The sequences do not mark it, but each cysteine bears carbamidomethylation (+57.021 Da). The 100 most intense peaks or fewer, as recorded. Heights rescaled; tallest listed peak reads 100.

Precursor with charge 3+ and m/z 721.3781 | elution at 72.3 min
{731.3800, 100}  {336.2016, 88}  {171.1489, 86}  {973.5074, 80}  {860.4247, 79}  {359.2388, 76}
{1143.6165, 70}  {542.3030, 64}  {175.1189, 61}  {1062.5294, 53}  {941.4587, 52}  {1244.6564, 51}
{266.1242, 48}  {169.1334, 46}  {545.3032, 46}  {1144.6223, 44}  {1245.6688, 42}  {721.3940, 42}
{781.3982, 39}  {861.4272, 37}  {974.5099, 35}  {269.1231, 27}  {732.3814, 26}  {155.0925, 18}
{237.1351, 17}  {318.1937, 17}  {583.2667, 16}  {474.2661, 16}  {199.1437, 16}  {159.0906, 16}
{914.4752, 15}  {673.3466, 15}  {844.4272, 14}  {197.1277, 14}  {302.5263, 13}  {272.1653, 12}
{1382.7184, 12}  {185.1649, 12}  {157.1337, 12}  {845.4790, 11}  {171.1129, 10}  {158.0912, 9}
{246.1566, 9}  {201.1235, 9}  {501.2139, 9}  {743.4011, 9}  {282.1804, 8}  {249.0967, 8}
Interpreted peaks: 175.1189 (y1); 246.1566 (y2); 359.2388 (y3); 474.2661 (y4); 545.3032 (y5); 731.3800 (y6); 860.4247 (y7); 973.5074 (y8); 1143.6165 (y10); 1244.6564 (y11); 199.1437 (b2); 336.2016 (b3); 781.3982 (b7); 158.0912 (y1-NH3); 318.1937 (b3-H2O); 171.1489 (a2); 171.1129 (int. GL); 237.1351 (int. VH); 266.1242 (int. HQ); 159.0906 (immonium W); 732.3814 (y6 isotope); 861.4272 (y7 isotope); 974.5099 (y8 isotope); 1144.6223 (y10 isotope); 1245.6688 (y11 isotope)
Top candidate: VVHQSMVHTGLLEWADIAR
Probability: 99%
Monoisotopic mass: 2161.1102 Da
Precursor error: +1.0 ppm
Explained intensity: 70%
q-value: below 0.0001
Neutral mass: 2161.112 Da
Stretches of unproven order: Q4-V7, G10-L11

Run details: Taxonomy: Microbacterium sp. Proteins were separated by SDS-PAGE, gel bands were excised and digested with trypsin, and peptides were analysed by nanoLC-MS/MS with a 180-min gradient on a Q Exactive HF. The protease used was trypsin. MS instrument: Q Exactive HF.